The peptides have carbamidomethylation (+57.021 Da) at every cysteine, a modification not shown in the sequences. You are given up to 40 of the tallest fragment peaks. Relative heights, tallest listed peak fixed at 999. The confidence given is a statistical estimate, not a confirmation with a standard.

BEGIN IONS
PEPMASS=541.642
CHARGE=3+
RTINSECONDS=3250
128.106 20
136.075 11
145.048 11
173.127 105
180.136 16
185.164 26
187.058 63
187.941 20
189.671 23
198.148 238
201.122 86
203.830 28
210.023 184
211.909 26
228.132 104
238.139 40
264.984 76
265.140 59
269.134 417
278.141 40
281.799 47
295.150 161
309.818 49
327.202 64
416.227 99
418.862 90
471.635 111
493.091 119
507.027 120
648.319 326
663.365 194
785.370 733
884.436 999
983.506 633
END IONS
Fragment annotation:
m/z 648.319: y6
m/z 785.370: y7 +H
m/z 884.436: y8 +V
m/z 983.506: y9 +V
m/z 201.122: b2 +VT
m/z 173.127: a2
m/z 228.132: int(LN)
Peptide: VTVLNLVVHSVDAEK
Assignment confidence: 90%
Competing matches: none
Modifications: none
Calculated mass: 1621.9039 Da
Bond coverage: 5 of 14
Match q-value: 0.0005
From protein: Large ribosomal subunit protein uL3 (rplC, A0AAI8ZK23)
Taxon: Clavibacter nebraskensis
Order not shown by the fragments: V1-T2, V3-L6, S10-K15

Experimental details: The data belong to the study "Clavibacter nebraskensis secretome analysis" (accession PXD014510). Origin (species): Clavibacter nebraskensis NCPPB 2581. Secretomes of a highly aggressive and a weakly aggressive Clavibacter nebraskensis strain were compared after growth in host (corn) and non-host (tomato) xylem sap. The design crosses two strains with two xylem sap media, with biological replicates, analysed by bottom-up proteomics. Peptides were generated by digestion with trypsin. Measured on Q Exactive.